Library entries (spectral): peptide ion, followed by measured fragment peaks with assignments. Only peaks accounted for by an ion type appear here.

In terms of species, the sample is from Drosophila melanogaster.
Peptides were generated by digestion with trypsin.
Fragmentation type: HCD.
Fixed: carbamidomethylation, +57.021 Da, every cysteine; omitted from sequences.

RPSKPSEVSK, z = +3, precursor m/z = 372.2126
101.108 <2> [immonium K];
102.056 <5> [immonium E];
112.088 <4> [immonium R-NH3];
129.103 <100> [y1-H2O];
130.087 <22> [y1-NH3];
147.113 <23> [y1];
157.098 <7> [int(PS-CO)];
167.082 <3> [int(PS-H2O)];
169.098 <2> [int(VS-H2O)];
185.093 <6> [int(PS)];
187.108 <4> [int(VS)];
199.072 <2> [int(SE-H2O)];
216.135 <11> [y2-H2O];
217.082 <3> [int(SE)];
234.146 <14> [y2];
237.135 <12> [b2-NH3];
254.162 <21> [b2];
283.675 <4> [b5++];
296.125 <3> [int(PSE-H2O)];
313.199 <2> [a3];
314.135 <7> [int(PSE)];
314.670 <2> [y6-H2O++];
323.184 <6> [b3-H2O];
323.675 <20> [y6++];
327.191 <2> [b6++];
333.214 <7> [y3];
341.195 <10> [b3];
366.208 <2> [parent-H2O+++];
382.707 <2> [b7-H2O++];
391.713 <5> [b7++];
413.204 <6> [int(PSEV)];
441.247 <4> [b8++];
444.247 <3> [y4-H2O];
451.279 <4> [b4-H2O];
452.262 <8> [b4-NH3];
462.258 <5> [y4];
469.290 <32> [b4];
484.763 <2> [b9++];
531.281 <3> [y5-H2O];
549.290 <22> [y5];
628.335 <4> [y6-H2O];
646.343 <19> [y6];
782.419 <4> [b7]
Confidence: 99%

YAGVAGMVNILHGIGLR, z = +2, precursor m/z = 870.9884
101.072 <9> [int(AG-CO)];
104.054 <12> [immonium M];
110.072 <8> [immonium H];
129.067 <5> [int(AG)];
129.103 <35> [int(GV-CO)];
136.076 <39> [immonium Y];
157.098 <9> [int(GV)];
171.113 <6> [int(VA)];
175.120 <23> [y1];
199.181 <8> [int(IL-CO)];
200.140 <7> [int(NI-CO)];
207.114 <21> [a2];
214.120 <5> [int(VN)];
227.177 <6> [int(IL)];
228.136 <21> [int(NI)];
235.109 <34> [b2];
271.176 <5> [y2-NH3];
284.197 <4> [int(IGL)];
292.130 <58> [b3];
299.173 <10> [int(AGVA)];
345.226 <19> [y3];
363.205 <43> [a4];
391.201 <17> [b4];
434.241 <11> [a5];
462.236 <5> [b5];
515.333 <38> [y5];
622.305 <5> [a7];
640.370 <8> [y12++];
650.299 <12> [b7];
652.393 <56> [y6];
675.892 <12> [y13++];
753.937 <8> [y15++];
765.477 <47> [y7];
789.454 <7> [y16++];
862.473 <6> [parent-NH3++];
878.562 <19> [y8];
992.607 <75> [y9];
1091.675 <47> [y10];
1222.711 <28> [y11];
1262.708 <6> [y12-NH3];
1279.736 <78> [y12];
1350.773 <100> [y13];
1506.864 <6> [y15]
Confidence: 99%

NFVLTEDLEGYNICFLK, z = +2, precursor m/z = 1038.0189
120.082 <14> [immonium F];
129.103 <5> [y1-H2O];
130.087 <4> [y1-NH3];
133.044 <2> [immonium C(cam)];
136.076 <3> [immonium Y];
147.114 <8> [y1];
185.166 <5> [int(VL-CO)];
187.145 <2> [int(LT-CO)];
197.130 <3> [int(LT-H2O)];
203.104 <2> [int(TE-CO)];
213.161 <5> [int(VL)];
215.140 <6> [int(LT)];
219.150 <2> [int(FV-CO)];
228.135 <2> [int(NI)];
229.120 <4> [int(DL)];
231.099 <2> [int(TE)];
234.125 <55> [a2];
243.135 <2> [int(LE)];
245.093 <3> [b2-NH3];
247.146 <4> [int(FV)];
260.198 <7> [y2];
262.120 <65> [b2];
280.112 <3> [int(CF-CO)];
296.198 <4> [int(VLT-H2O)];
308.108 <5> [int(CF)];
314.208 <2> [int(VLT)];
333.193 <8> [a3];
335.136 <2> [int(GYN)];
343.179 <7> [b3-H2O];
344.162 <10> [b3-NH3];
346.125 <5> [int(TED)];
358.162 <2> [int(EDL)];
361.189 <100> [b3];
388.166 <2> [int(NIC)];
407.267 <10> [y3];
421.192 <6> [int(ICF)];
448.221 <3> [int(GYNI)];
459.211 <6> [int(LTED)];
474.273 <8> [b4];
535.237 <2> [int(NICF)];
557.311 <4> [b5-H2O];
567.299 <35> [y4];
575.322 <5> [b5];
680.384 <10> [y5];
686.349 <2> [b6-H2O];
704.367 <2> [b6];
777.401 <3> [y6-NH3];
794.428 <19> [y6];
801.384 <2> [y13++];
802.367 <2> [b7-NH3];
819.392 <4> [b7];
957.488 <10> [y7];
1014.513 <43> [y8];
1125.540 <3> [y9-H2O];
1143.556 <26> [y9];
1256.640 <16> [y10];
1354.640 <3> [y11-NH3];
1371.669 <23> [y11];
1482.694 <2> [y12-H2O];
1500.712 <15> [y12];
1583.738 <2> [y13-H2O];
1584.726 <2> [y13-NH3];
1601.759 <23> [y13];
1696.832 <2> [y14-H2O];
1714.843 <14> [y14];
1813.906 <2> [y15]
Confidence: 99%